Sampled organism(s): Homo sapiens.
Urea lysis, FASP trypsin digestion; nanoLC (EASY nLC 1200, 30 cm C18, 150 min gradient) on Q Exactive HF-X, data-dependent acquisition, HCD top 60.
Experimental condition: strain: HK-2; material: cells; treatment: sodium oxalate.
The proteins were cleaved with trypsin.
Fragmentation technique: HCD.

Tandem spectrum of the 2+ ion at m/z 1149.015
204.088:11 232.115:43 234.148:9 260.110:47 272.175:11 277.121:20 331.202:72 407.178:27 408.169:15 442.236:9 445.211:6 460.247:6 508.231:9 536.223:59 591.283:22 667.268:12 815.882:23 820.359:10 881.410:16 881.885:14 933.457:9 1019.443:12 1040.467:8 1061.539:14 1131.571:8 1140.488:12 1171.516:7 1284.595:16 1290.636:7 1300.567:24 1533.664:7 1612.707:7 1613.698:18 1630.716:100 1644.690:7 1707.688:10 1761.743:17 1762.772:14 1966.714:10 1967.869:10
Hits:
1. C(cam)VFEMPNENDKLNDMEPSK: very strong
Share of listed intensity explained: 57% | Backbone bonds with an ion: 11 of 18 | From protein: Vesicle-associated membrane protein-associated protein A (VAPA, Q9P0L0) | Protein positions: 128-146 | Organism: Homo sapiens | Precursor neutral mass: 2296.015 Da
Assigned peaks: [(232.115, "a2"), (234.148, "y2"), (260.110, "b2"), (277.121, "internal FE"), (331.202, "y3"), (407.178, "b3"), (442.236, "y4-18"), (460.247, "y4"), (508.231, "a4"), (536.223, "b4"), (591.283, "y5"), (667.268, "b5"), (815.882, "y14^2"), (820.359, "y7"), (881.410, "y15^2"), (933.457, "y8"), (1019.443, "y17^2"), (1061.539, "y9"), (1140.488, "precursor-17^2")]